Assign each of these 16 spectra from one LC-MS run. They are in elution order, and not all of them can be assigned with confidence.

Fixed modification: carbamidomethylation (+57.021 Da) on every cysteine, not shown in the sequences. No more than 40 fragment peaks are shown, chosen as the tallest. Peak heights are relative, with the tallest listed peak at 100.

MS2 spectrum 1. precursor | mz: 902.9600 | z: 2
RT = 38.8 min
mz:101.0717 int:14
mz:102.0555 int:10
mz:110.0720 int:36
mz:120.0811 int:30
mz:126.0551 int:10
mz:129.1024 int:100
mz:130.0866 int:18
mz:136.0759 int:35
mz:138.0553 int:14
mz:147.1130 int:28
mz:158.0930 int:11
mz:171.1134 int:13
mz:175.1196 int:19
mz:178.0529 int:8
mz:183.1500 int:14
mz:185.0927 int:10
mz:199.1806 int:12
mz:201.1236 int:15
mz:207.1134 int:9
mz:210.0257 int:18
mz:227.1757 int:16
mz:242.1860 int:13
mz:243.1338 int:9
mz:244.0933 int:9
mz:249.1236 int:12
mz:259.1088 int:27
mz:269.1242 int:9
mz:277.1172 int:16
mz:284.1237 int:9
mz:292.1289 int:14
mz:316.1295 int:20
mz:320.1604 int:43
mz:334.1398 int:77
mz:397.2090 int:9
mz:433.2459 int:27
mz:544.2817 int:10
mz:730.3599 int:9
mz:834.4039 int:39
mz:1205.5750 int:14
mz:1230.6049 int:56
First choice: (ac)-YAGLKPGELPTCESLK
Conf.: probable
Next best: nothing close
Molecular formula: C80H129N19O26S
Neutral mass: 1803.905 Da
Order not fixed by the main ion series: Y1-A2, L4-K5, P6-L9, P10-L15
Annotation: y1 147.1130, y7 834.4039, y11 1230.6049, b2 277.1172, b3 334.1398, y1-18 129.1024, y1-17 130.0866, y2-18 242.1860, b2-18 259.1088, b3-18 316.1295, a2 249.1236, internal PGE 284.1237, internal PGEL 397.2090, immonium E 102.0555, immonium Y 136.0759

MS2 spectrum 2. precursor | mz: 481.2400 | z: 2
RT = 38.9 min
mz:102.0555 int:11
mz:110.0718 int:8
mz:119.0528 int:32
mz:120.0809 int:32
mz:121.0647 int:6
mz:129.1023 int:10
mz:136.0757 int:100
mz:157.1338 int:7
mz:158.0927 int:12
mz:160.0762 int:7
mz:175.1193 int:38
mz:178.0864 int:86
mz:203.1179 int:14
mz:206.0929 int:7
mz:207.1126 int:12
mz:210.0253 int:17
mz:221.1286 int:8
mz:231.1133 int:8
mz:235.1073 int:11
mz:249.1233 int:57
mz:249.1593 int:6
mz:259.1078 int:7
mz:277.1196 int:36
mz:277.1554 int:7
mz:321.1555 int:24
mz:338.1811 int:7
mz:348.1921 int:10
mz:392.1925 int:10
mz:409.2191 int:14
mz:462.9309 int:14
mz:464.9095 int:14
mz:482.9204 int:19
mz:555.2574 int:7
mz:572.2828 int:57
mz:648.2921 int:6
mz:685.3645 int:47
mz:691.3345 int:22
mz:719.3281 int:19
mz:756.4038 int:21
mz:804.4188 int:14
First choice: (ac)-YAIYAYR
Conf.: probable
Next best: nothing close
Molecular formula: C47H64N10O12
Neutral mass: 960.465 Da
Order not fixed by the main ion series: none
Annotation: y1 175.1193, y2 338.1811, y3 409.2191, y4 572.2828, y5 685.3645, y6 756.4038, b2 277.1196, y1-17 158.0927, y2-17 321.1555, y3-17 392.1925, y4-17 555.2574, b2-18 259.1078, a1 178.0864, a2 249.1233, internal YA-28 207.1126, internal YA 235.1073, internal IY-28 249.1593, internal IY 277.1554, internal AIY 348.1921, immonium Y 136.0757

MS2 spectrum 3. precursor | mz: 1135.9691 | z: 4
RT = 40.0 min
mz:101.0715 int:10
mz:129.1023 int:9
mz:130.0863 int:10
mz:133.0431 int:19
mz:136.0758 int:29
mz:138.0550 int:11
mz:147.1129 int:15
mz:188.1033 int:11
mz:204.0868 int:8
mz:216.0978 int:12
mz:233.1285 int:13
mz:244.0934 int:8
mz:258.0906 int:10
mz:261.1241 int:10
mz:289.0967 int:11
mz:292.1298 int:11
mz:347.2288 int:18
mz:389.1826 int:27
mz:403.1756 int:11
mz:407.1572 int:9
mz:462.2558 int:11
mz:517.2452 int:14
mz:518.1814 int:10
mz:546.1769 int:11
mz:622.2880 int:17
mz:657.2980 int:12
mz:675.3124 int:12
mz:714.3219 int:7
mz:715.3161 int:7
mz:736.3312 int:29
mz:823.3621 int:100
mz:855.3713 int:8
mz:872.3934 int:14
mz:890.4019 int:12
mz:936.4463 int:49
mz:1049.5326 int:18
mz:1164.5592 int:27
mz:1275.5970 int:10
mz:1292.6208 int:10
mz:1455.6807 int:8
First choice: NTPYQQGTPCAGCPDDCDKGLCTNSCQYQDLLSNCDSLK
Conf.: probable
Next best: nothing close
Molecular formula: C181H282N54O71S6
Neutral mass: 4539.847 Da
Order not fixed by the main ion series: N1-T2, P3-T8, P9-S25, C26-Q27, S37-L38
Annotation: y1 147.1129, y3 347.2288, y4 462.2558, y5 622.2880, y6 736.3312, y7 823.3621, y8 936.4463, y9 1049.5326, y10 1164.5592, y11 1292.6208, y12 1455.6807, y14^2+ 872.3934, b2 216.0978, b8 890.4019, y1-18 129.1023, y1-17 130.0863, y7-18^2+ 403.1756, y11-17 1275.5970, b6-18 714.3219, a2 188.1033, internal PY-28 233.1285, internal QD 244.0934, internal PC 258.0906, internal PY 261.1241, internal CQ 289.0967, internal YQ 292.1298, internal PYQ 389.1826, internal YQD 407.1572, internal PYQQ 517.2452, internal PCAGC 546.1769, internal PYQQGT 675.3124, immonium Q 101.0715, immonium C(cam) 133.0431, immonium Y 136.0758

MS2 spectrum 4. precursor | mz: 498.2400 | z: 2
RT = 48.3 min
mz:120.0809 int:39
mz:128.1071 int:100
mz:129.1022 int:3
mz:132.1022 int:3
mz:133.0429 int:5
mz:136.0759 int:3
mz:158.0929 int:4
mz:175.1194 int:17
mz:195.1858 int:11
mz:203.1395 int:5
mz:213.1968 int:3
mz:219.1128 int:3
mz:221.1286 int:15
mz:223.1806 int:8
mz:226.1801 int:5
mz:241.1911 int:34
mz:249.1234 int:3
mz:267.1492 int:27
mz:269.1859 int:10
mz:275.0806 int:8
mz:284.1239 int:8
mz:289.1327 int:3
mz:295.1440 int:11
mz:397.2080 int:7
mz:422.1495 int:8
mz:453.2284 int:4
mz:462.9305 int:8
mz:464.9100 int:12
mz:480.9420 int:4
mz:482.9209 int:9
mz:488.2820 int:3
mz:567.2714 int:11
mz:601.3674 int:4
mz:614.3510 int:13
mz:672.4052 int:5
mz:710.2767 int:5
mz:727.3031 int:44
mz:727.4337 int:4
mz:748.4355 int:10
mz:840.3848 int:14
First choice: (ac)-LLCNFMR
Conf.: probable
Next best: nothing close
Molecular formula: C43H70N12O11S2
Neutral mass: 994.465 Da
Order not fixed by the main ion series: F5-M6
Annotation: y1 175.1194, y3 453.2284, y4 567.2714, y5 727.3031, y6 840.3848, b2 269.1859, y1-17 158.0929, y2-17 289.1327, y5-17 710.2767, a1 128.1071, a2 241.1911, internal CN 275.0806, internal CNF 422.1495, immonium F 120.0809, immonium C(cam) 133.0429

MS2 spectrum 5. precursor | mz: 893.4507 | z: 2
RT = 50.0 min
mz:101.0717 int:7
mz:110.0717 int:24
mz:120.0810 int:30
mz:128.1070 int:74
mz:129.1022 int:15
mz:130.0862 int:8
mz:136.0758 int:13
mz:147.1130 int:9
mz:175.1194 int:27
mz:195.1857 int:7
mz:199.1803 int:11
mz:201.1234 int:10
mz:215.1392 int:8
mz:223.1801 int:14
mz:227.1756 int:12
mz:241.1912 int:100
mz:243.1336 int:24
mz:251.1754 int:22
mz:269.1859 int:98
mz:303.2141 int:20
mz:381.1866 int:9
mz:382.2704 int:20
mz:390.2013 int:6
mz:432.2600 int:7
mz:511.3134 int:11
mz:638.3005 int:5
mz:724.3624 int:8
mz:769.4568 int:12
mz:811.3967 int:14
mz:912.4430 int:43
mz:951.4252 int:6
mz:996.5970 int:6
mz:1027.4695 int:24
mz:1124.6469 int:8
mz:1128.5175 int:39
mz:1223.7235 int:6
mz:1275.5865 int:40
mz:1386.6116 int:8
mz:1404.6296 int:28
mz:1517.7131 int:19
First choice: (ac)-LLLEFTDTSYEEKR
Conf.: secure
Next best: nothing close
Molecular formula: C80H124N18O28
Neutral mass: 1784.887 Da
Order not fixed by the main ion series: L1-L2, Y10-E11
Annotation: y1 175.1194, y2 303.2141, y3 432.2600, y5 724.3624, y6 811.3967, y7 912.4430, y8 1027.4695, y9 1128.5175, y10 1275.5865, y10^2+ 638.3005, y11 1404.6296, y12 1517.7131, b2 269.1859, b3 382.2704, b4 511.3134, y11-18 1386.6116, b2-18 251.1754, a1 128.1070, a2 241.1912, internal LL-28 199.1803, internal LE-28 215.1392, internal LL 227.1756, internal LE 243.1336, internal LEF 390.2013, immonium F 120.0810, immonium Y 136.0758

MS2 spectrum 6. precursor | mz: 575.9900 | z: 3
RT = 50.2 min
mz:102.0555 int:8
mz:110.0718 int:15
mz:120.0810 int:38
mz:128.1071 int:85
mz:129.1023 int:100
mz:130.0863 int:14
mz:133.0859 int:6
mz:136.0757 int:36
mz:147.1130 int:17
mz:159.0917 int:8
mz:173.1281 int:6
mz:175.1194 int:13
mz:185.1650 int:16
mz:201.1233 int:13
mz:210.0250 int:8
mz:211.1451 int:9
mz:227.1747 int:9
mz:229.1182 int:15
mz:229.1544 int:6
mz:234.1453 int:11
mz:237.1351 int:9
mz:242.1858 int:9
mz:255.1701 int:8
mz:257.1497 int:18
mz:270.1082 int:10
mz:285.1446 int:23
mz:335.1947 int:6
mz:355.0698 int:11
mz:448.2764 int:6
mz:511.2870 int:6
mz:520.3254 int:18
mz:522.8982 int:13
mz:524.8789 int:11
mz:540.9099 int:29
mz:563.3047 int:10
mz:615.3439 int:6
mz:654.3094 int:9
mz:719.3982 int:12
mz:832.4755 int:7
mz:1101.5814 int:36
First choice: (ac)-IEVIKPGDLGVDLTSK
Conf.: probable
Next best: nothing close
Molecular formula: C77H132N18O26
Neutral mass: 1724.948 Da
Order not fixed by the main ion series: I1-E2, V3-I4, P6-D8, G10-V11
Annotation: y1 147.1130, y2 234.1453, y3 335.1947, y4 448.2764, y5 563.3047, y7 719.3982, y8 832.4755, y11 1101.5814, y12^2+ 615.3439, b2 285.1446, y1-18 129.1023, y1-17 130.0863, y3-18^2+ 159.0917, a1 128.1071, a2 257.1497, internal PGD 270.1082, immonium E 102.0555

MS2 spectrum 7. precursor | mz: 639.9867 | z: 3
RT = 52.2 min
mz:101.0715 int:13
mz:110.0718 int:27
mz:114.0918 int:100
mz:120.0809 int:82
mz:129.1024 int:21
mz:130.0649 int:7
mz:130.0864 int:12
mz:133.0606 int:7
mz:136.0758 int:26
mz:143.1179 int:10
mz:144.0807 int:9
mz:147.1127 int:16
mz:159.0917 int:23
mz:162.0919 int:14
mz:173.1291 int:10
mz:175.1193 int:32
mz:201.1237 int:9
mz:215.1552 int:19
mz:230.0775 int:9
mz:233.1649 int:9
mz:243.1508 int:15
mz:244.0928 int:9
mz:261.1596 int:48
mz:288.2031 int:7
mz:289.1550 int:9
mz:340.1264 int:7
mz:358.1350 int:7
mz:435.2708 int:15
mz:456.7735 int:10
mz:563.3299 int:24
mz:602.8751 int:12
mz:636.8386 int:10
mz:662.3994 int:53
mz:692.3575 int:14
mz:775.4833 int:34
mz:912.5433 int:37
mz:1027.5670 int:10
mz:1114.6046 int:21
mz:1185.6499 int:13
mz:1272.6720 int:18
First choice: (ac)-VFNDQSASDHIVQFLR
Conf.: secure
Next best: nothing close
Molecular formula: C85H128N24O27
Neutral mass: 1916.938 Da
Order not fixed by the main ion series: V1-F2, N3-Q5, S6-A7
Annotation: y1 175.1193, y2 288.2031, y3 435.2708, y4 563.3299, y5 662.3994, y6 775.4833, y7 912.5433, y7^2+ 456.7735, y8 1027.5670, y9 1114.6046, y11 1272.6720, y11^2+ 636.8386, b2 289.1550, y12-17^2+ 692.3575, a1 114.0918, a2 261.1596, internal ND 230.0775, internal DQ 244.0928, internal SDH 340.1264, internal NDQ 358.1350, immonium Q 101.0715, immonium H 110.0718, immonium F 120.0809

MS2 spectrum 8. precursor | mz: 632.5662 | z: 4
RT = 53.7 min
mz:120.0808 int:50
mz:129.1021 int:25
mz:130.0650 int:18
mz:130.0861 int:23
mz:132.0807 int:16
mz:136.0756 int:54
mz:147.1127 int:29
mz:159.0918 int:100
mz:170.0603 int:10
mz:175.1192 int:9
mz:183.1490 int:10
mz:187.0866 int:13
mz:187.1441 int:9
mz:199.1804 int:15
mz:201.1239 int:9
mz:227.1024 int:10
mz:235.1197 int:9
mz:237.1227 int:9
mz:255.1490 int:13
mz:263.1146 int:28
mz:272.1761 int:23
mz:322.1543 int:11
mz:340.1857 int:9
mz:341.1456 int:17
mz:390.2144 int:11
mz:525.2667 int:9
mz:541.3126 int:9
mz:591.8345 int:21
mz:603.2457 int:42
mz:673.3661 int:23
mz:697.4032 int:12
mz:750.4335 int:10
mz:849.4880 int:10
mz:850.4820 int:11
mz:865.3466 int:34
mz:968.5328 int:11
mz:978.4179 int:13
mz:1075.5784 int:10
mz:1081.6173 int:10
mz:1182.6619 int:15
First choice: (carb)-THPDQFNLWYTLDRPPIGWK
Conf.: probable
Next best: nothing close
Molecular formula: C119H167N31O31
Neutral mass: 2526.236 Da
Order not fixed by the main ion series: T1-W9, D13-R14, P15-I17, G18-W19
Annotation: y1 147.1127, y3 390.2144, y6 697.4032, y8 968.5328, y9 1081.6173, y9^2+ 541.3126, y10 1182.6619, y10^2+ 591.8345, y11^2+ 673.3661, y1-18 129.1021, y1-17 130.0861, internal HP 235.1197, internal PDQ 341.1456, immonium F 120.0808, immonium Y 136.0756, immonium W 159.0918

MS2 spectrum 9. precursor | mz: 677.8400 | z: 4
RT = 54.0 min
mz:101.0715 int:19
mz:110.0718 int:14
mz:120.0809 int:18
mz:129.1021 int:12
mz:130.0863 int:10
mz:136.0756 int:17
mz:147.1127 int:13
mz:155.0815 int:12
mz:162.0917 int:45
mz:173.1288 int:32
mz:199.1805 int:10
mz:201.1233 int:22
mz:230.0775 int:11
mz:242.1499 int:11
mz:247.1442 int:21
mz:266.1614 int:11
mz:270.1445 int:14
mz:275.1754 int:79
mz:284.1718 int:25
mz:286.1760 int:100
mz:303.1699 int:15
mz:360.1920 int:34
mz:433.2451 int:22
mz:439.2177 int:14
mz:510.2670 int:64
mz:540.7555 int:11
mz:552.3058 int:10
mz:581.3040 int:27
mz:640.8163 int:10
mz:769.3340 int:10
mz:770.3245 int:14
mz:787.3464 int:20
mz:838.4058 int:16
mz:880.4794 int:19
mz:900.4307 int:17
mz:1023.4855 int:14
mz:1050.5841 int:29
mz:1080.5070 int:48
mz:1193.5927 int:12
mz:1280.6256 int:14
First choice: LSNN(deam)VEELLQSSLSLGGQEQAPEHK
Conf.: uncertain
Next best: LSN(deam)NVEELLQSSLSLGGQEQAPEHK - uncertain
The fragments leave the site open.
Neutral mass: 2707.331 Da
Annotation (first sequence): y1 147.1127, y2 284.1718, y4 510.2670, y5 581.3040, y7 838.4058, y9 1023.4855, y10 1080.5070, y10^2+ 540.7555, y11 1193.5927, y12 1280.6256, y12^2+ 640.8163, b2 201.1233, b7 787.3464, b8 900.4307, y1-18 129.1021, y1-17 130.0863, y2-18 266.1614, b7-18 769.3340, b7-17 770.3245, a2 173.1288, internal NN(deam) 230.0775, internal LQ 242.1499, immonium Q 101.0715, immonium H 110.0718

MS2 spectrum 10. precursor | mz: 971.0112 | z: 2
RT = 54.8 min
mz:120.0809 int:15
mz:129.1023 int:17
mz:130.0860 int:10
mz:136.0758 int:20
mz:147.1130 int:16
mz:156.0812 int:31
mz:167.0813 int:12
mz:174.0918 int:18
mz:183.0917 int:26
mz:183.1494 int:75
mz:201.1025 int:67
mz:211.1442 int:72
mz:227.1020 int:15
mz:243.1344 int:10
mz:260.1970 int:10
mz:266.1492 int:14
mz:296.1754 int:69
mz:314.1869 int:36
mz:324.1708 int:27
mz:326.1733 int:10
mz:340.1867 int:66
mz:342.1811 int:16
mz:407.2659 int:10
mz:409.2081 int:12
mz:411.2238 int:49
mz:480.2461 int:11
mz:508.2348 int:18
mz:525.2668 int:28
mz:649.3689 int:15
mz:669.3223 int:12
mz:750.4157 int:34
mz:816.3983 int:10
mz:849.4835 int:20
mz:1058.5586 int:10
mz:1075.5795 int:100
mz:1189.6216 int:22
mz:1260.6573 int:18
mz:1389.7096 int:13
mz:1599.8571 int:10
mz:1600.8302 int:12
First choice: (ac)-WLPLEANPEVTNQFLK
Conf.: secure
Next best: nothing close
Molecular formula: C91H137N21O26
Neutral mass: 1940.008 Da
Order not fixed by the main ion series: W1-L2, P3-L4, P8-E9, N12-Q13
Annotation: y1 147.1130, y2 260.1970, y3 407.2659, y5 649.3689, y6 750.4157, y7 849.4835, y9 1075.5795, y10 1189.6216, y11 1260.6573, y12 1389.7096, b2 342.1811, y1-18 129.1023, y1-17 130.0860, y9-17 1058.5586, b2-18 324.1708, a1 201.1025, a2 314.1869, internal LP-28 183.1494, internal LP 211.1442, internal PE 227.1020, internal LE 243.1344, internal PEV 326.1733, internal PLE 340.1867, internal PLEA 411.2238, internal PLEAN 525.2668, internal PEVTNQ 669.3223, immonium F 120.0809

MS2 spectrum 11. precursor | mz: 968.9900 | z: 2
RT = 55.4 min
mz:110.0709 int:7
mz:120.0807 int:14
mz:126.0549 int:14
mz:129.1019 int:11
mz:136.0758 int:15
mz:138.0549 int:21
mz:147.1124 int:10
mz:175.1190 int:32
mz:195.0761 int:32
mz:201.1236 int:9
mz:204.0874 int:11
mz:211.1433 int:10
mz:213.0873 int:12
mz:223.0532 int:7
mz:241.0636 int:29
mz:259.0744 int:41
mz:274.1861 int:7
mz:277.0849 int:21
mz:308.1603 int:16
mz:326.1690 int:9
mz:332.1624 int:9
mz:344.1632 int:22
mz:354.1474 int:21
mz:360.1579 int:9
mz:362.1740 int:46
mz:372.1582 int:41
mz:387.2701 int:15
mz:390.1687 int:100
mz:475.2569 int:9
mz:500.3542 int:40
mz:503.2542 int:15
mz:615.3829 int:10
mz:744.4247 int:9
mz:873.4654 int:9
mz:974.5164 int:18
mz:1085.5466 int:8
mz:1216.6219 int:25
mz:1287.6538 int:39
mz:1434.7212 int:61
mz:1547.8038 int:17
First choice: (ac)-M(ox)SLIFANQTEEDILVR
Conf.: secure
Next best: nothing close
Molecular formula: C84H137N21O29S
Neutral mass: 1935.965 Da
Order not fixed by the main ion series: M1-S2, N7-Q8
Annotation: y1 175.1190, y2 274.1861, y3 387.2701, y4 500.3542, y5 615.3829, y6 744.4247, y7 873.4654, y8 974.5164, y10 1216.6219, y11 1287.6538, y12 1434.7212, y13 1547.8038, b2 277.0849, b3 390.1687, b4 503.2542, y9-17 1085.5466, b2-64 213.0873, b2-18 259.0744, b3-64 326.1690, b3-18 372.1582, a3 362.1740, a4 475.2569, internal SL 201.1236, immonium F 120.0807

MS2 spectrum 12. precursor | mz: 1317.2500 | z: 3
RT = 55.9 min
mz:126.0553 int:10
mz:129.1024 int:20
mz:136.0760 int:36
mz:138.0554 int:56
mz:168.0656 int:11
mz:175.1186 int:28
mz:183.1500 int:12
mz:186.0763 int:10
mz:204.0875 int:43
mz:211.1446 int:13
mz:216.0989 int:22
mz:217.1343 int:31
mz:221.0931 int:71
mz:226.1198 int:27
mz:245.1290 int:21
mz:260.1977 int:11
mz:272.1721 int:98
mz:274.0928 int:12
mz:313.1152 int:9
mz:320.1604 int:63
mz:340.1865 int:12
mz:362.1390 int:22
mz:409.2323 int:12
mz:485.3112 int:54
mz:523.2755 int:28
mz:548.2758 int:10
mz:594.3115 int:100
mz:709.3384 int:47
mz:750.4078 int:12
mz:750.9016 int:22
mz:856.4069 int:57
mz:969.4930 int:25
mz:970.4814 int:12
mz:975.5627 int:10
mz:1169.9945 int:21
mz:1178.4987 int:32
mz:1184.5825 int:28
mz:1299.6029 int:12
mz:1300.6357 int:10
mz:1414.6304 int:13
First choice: YGVLDTNIENMELTPLEQDDEDDDNTLFDANHPR isolated at M+1
Conf.: favoured
Next best: YGVLDTN(deam)IENMELTPLEQDDEDDDNTLFDANHPR - outside chance; YGVLDTNIEN(deam)MELTPLEQDDEDDDNTLFDANHPR - outside chance
Neutral mass: 3948.728 Da (M+1 peak)
Annotation (first sequence): y1 175.1186, y2 272.1721, y3 409.2323, y4 523.2755, y5 594.3115, y6 709.3384, y7 856.4069, y8 969.4930, y10 1184.5825, y11 1299.6029, y12 1414.6304, y20^2+ 1178.4987, b2 221.0931, b3 320.1604, b5 548.2758, y20-17^2+ 1169.9945, internal PL-28 183.1500, internal PL 211.1446, internal TN 216.0989, internal PLE 340.1865, immonium Y 136.0760

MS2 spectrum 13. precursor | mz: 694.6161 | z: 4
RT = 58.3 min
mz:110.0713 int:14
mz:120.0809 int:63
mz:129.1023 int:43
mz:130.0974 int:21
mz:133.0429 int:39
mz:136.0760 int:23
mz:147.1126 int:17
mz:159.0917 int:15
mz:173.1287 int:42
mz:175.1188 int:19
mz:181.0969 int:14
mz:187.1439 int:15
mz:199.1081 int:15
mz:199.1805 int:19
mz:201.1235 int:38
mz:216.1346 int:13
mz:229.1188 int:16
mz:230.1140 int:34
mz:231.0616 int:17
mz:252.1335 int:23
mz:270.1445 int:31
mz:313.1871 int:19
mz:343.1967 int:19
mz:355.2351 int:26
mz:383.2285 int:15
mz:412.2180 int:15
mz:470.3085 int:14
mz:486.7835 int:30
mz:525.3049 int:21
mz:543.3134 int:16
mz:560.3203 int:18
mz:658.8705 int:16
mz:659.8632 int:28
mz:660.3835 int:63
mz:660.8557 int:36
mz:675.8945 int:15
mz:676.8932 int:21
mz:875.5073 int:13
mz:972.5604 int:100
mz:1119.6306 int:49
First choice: SLTQLLLDDDCPTAIFPSKPFLQR
Conf.: probable
Next best: nothing close
Molecular formula: C125H199N31O38S
Neutral mass: 2774.435 Da
Order not fixed by the main ion series: S1-L2, T3-L5, L6-I15, S18-K19, P20-Q23
Annotation: y1 175.1188, y5 660.3835, y7 875.5073, y8 972.5604, y8^2+ 486.7835, y9 1119.6306, y9^2+ 560.3203, b2 201.1235, b5 543.3134, b4-18 412.2180, b5-18 525.3049, a2 173.1287, internal PT-18 181.0969, internal PT 199.1081, internal SK 216.1346, internal LD 229.1188, internal TQ 230.1140, internal DD 231.0616, internal PTA-18 252.1335, internal PTA 270.1445, internal PSK 313.1871, internal LTQ 343.1967, internal QLL 355.2351, internal PTAI 383.2285, immonium F 120.0809, immonium C(cam) 133.0429

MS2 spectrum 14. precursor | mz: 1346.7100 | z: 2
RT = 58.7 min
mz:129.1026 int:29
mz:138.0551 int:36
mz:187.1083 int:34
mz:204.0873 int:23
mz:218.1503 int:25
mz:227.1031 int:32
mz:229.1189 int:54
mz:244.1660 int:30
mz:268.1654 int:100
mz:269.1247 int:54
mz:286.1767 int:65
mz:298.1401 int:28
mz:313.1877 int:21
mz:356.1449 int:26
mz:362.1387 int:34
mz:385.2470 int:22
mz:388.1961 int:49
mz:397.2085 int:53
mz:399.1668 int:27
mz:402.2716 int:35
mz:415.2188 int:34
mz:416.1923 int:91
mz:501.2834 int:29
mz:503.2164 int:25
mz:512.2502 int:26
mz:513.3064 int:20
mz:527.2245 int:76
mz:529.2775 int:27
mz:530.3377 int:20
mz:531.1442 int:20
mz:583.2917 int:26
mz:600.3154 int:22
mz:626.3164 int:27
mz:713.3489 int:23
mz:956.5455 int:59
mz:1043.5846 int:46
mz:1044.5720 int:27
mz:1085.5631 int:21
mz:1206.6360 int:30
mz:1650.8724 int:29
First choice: VSVVEPGN(deam)FIAATSLYSPESIQAIAK
Conf.: probable
Next best: VSVVEPGNFIAATSLYSPESIQAIAK isolated at M+1 - outside chance
The 1 Da shift has two readings: isotope or deamidation.
Molecular formula: C122H194N28O40
Neutral mass: 2691.405 Da
Order not fixed by the main ion series: V1-S2, E5-L15, P18-I21, A23-I24, A25-K26
Annotation (first sequence): y2 218.1503, y4 402.2716, y5 530.3377, y9 956.5455, y10 1043.5846, y11 1206.6360, b2 187.1083, b3 286.1767, b4 385.2470, y1-18 129.1026, y5-17 513.3064, b3-18 268.1654, internal IQA 313.1877, internal SVVE 415.2188, internal PESIQA 626.3164

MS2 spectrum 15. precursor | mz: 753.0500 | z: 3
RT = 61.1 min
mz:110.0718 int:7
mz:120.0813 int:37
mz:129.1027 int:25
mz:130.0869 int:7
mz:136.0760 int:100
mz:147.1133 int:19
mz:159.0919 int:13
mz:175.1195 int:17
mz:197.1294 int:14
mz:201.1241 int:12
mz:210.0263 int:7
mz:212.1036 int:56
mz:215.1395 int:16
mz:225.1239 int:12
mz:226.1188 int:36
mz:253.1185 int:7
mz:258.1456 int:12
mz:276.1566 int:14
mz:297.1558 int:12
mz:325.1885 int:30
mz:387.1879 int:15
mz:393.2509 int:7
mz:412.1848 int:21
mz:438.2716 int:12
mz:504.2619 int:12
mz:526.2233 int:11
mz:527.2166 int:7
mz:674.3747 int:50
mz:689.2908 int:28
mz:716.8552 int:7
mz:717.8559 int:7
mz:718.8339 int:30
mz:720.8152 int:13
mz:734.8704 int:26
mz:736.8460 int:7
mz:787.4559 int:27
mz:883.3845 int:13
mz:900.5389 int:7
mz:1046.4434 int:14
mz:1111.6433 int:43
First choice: ELDPQADNYVPNLLGLVEEK isolated at M+1
Conf.: probable
Next best: nothing close
Molecular formula: C100H158N24O35
Neutral mass: 2256.128 Da (M+1 peak)
Order not fixed by the main ion series: E1-N8, P11-N12, G15-L16, V17-E18
Annotation: y1 147.1133, y2 276.1566, y4 504.2619, y6 674.3747, y7 787.4559, y8 900.5389, y10 1111.6433, b8 883.3845, b9 1046.4434, y1-18 129.1027, y1-17 130.0869, y2-18 258.1456, y3-18 387.1879, b2-18 225.1239, a2 215.1395, internal VP 197.1294, internal PN 212.1036, internal PQ 226.1188, internal PQA 297.1558, internal PNL 325.1885, internal DPQA 412.1848, internal PNLL 438.2716, internal PQADN 526.2233, internal PQADNY 689.2908, immonium Y 136.0760

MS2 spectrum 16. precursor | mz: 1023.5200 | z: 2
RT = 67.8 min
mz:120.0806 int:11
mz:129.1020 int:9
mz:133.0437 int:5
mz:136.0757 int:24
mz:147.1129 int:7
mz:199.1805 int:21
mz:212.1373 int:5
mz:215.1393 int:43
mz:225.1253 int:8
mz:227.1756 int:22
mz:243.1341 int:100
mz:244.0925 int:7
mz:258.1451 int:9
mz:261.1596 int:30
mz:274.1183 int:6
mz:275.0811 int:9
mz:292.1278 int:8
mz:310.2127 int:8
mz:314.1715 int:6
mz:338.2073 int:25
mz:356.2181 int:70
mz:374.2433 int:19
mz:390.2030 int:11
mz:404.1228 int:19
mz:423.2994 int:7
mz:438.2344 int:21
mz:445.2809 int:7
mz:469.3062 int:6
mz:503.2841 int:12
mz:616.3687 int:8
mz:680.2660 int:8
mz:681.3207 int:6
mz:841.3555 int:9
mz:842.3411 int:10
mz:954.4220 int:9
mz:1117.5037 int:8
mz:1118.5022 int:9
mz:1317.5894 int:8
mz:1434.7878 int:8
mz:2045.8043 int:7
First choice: ELLIFLAQ(deam)YLCNEYQK
Conf.: probable
Next best: nothing close
Molecular formula: C95H144N20O28S
Neutral mass: 2045.025 Da
Order not fixed by the main ion series: E1-L2, A7-Q8, N12-E13, Y14-Q15
Annotation: y1 147.1129, y3 438.2344, y5 681.3207, y6 841.3555, y7 954.4220, y8 1117.5037, y10 1317.5894, b2 243.1341, b3 356.2181, b4 469.3062, b5 616.3687, y1-18 129.1020, y2-17 258.1451, b2-18 225.1253, b3-18 338.2073, a2 215.1393, internal LL-28 199.1805, internal LL 227.1756, internal NE 244.0925, internal IF 261.1596, internal CN 275.0811, internal YQ 292.1278, internal LAQ(deam) 314.1715, internal LIF 374.2433, internal CNE 404.1228, internal IFLA 445.2809, immonium F 120.0806, immonium C(cam) 133.0437, immonium Y 136.0757, y8 iso1 1118.5022

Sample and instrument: Sample origin: Homo sapiens. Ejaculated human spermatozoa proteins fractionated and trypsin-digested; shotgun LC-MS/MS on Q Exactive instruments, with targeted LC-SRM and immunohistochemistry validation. The sample: material: ejaculated spermatozoa. Digest: trypsin. Peptides were fragmented with HCD.